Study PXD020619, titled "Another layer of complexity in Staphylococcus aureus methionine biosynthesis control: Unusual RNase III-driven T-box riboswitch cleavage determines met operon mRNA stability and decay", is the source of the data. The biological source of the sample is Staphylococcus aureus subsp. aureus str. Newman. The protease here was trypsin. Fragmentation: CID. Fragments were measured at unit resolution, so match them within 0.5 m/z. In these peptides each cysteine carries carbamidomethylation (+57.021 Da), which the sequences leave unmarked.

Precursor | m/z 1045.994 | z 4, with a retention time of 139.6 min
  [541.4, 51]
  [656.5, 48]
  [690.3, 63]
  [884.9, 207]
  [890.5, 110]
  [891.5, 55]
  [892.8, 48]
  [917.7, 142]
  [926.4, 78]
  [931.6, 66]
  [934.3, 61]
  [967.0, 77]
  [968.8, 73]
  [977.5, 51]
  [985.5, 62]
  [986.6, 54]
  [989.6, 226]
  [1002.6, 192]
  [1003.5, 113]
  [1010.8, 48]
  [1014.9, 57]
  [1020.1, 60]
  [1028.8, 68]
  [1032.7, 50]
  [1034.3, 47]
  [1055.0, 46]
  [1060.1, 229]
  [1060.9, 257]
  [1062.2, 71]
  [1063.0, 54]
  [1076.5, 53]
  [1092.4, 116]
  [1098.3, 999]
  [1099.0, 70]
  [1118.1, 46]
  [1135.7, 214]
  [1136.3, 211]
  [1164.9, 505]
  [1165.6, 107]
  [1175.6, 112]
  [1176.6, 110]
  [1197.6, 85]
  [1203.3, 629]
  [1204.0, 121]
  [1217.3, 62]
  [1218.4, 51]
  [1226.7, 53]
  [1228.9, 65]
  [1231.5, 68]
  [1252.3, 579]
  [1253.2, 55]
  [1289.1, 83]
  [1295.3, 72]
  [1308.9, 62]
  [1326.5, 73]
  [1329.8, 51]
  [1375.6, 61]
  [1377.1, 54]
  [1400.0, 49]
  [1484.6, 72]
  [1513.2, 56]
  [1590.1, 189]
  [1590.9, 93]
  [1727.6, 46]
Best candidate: LGEQFDSLLPDSEVPER[Label:13C(6)15N(4)]TEGYEGFYHLMNFEGTVEK[Label:13C(6)15N(2)]
Posterior probability: 90%
Mods: a heavy SILAC label on R17 and a heavy SILAC label on K36 | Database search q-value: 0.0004 | Residues the ladder does not order: L1-F5, P10-D11, S12-E13, V14-H26, L27-M28, N29-E31, G32-K36
Peak identities:
541.4 → y5
690.3 → b6
890.5 → b8
891.5 → b8 M+1
917.7 → y23(3+)
931.6 → y8
985.5 → b9-H2O
989.6 → y25(3+)
1060.1 → y27(3+)
1098.3 → y28(3+)
1135.7 → y29(3+)
1164.9 → y30(3+)
1175.6 → y10
1197.6 → b11-H2O
1203.3 → y31(3+)
1375.6 → y23(2+)
1590.1 → y27(2+)